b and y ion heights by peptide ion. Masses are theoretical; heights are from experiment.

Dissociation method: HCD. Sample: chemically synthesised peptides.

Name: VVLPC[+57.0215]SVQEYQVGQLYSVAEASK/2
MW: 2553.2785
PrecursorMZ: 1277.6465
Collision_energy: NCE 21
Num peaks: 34
147.113 5 y1
199.144 53 b2
234.145 39 y2
305.182 54 y3
312.228 28 b3
434.225 57 y4
505.262 149 y5
569.312 27 b5
604.330 31 y6
656.344 27 b6
691.362 104 y7
755.412 91 b7
854.425 79 y8
883.471 37 b8
967.509 48 y9
993.494 12 y18 2+
1012.513 79 b9
1095.568 31 y10
1122.036 999 y20 2+
1152.589 228 y11
1175.577 76 b10
1178.578 252 y21 2+
1251.658 104 y12
1303.635 78 b11
1379.717 80 y13
1402.703 132 b12
1459.725 15 b13
1542.780 64 y14
1587.784 28 b14
1671.822 47 y15
1700.868 45 b15
1799.881 77 y16
1863.931 25 b16
1985.981 11 y18

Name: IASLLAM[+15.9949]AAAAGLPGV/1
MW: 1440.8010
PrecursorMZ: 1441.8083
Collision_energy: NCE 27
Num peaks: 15
272.160 169 y3
385.245 161 y4
498.329 101 b5
569.366 144 b6
655.377 78 y8
716.401 212 b7
726.414 58 y9
787.438 519 b8
858.475 831 b9
873.450 154 y10
929.512 760 b10
944.487 293 y11
1000.550 520 b11
1057.571 999 y12
1170.655 409 y13

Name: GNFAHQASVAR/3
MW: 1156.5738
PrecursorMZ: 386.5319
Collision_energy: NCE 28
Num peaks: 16
172.072 324 b2
173.116 26 y3 2+
175.119 415 y1
216.632 15 y4 2+
246.156 565 y2
319.140 31 b3
345.224 418 y3
384.709 999 y7 2+
420.228 411 y8 2+
432.257 527 y4
493.762 457 y9 2+
503.294 401 y5
527.236 40 b5
631.352 511 y6
768.411 88 y7
839.448 11 y8